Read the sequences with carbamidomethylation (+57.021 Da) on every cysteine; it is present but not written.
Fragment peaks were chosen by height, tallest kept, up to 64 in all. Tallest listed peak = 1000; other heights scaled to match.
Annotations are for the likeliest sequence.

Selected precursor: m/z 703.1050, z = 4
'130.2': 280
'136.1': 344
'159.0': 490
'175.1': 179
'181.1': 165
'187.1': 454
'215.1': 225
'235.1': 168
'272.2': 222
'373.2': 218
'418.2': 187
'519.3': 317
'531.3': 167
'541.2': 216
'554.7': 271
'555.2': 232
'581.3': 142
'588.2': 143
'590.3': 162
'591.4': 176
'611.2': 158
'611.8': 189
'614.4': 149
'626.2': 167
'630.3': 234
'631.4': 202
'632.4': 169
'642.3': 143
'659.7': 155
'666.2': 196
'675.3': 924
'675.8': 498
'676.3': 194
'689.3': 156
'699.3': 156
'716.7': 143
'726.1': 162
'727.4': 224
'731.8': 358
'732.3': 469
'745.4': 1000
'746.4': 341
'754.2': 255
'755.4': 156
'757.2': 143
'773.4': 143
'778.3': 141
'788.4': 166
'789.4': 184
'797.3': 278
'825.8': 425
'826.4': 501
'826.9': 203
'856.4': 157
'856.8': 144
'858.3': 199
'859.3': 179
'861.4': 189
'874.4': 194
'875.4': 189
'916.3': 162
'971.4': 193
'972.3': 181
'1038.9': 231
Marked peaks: 418.2 y4, 519.3 y5, 745.4 y7, 874.4 y8, 858.3 b7, 971.4 b8, 554.7 b9²⁺, 675.3 b11²⁺, 732.3 b12²⁺, 797.3 b13²⁺, 826.4 b14²⁺, 630.3 y6-H2O, 727.4 y7-H2O, 856.4 y8-H2O, 611.2 b5-H2O or b10²⁺, 159.0 imm W, 746.4 y7+i
Match: TRQENNDLHIQIMGVWEPETLGTK
How sure: 0.99
Other possibilities: none close
Elemental formula: C121H193N35O40S; Calculated mass: 2808.3865 Da; Precursor mass error: +1.6 ppm; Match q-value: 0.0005; Precursor neutral mass: 2808.391 Da; Residues the ladder does not order: T1-D7, I10-Q11, V15-W16, P18-E19, L21-K24

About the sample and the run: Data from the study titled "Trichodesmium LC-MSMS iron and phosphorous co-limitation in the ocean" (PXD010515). Organism: Trichodesmium erythraeum IMS101. Recorded for this sample: strain: IMS101. Peptides were produced with trypsin as the protease. What were the spectra measured on? Orbitrap Fusion. Fragment masses are of low resolution, good to about 0.5 m/z.